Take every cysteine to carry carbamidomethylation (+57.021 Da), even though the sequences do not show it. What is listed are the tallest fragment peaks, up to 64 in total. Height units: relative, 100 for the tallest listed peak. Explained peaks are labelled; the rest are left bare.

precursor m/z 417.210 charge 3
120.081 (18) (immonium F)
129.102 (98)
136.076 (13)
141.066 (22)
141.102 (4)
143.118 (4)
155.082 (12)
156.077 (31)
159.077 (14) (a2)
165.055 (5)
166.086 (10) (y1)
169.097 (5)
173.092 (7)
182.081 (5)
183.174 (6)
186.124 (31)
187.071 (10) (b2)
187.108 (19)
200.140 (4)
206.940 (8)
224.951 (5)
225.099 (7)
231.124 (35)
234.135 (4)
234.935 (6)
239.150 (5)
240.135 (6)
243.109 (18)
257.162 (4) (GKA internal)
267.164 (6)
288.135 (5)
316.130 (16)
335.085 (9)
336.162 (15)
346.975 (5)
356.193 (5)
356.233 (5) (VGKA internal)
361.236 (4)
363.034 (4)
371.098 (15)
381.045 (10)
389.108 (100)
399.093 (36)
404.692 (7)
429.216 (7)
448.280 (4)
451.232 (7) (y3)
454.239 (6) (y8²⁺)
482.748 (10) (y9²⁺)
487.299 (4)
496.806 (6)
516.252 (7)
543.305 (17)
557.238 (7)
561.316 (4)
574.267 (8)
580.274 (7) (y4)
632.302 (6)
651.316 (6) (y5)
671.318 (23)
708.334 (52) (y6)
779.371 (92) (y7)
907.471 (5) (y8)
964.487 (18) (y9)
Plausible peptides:
#1 ADVGKAGAEREF - 0.99
Modifications: none
Calculated monoisotopic mass: 1248.6099 Da
Matched intensity: 28%
Bond coverage: 9 of 11
Measured neutral mass: 1248.608 Da
Peptide ends: one end was not made by the enzyme
Order not fixed by the main ion series: A1-D2, R10-E11

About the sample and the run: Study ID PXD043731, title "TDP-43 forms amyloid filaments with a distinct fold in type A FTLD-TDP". Origin (species): Homo sapiens. Protein cleavage by chymotrypsin. Note that the data were acquired on Orbitrap Eclipse with HCD fragmentation.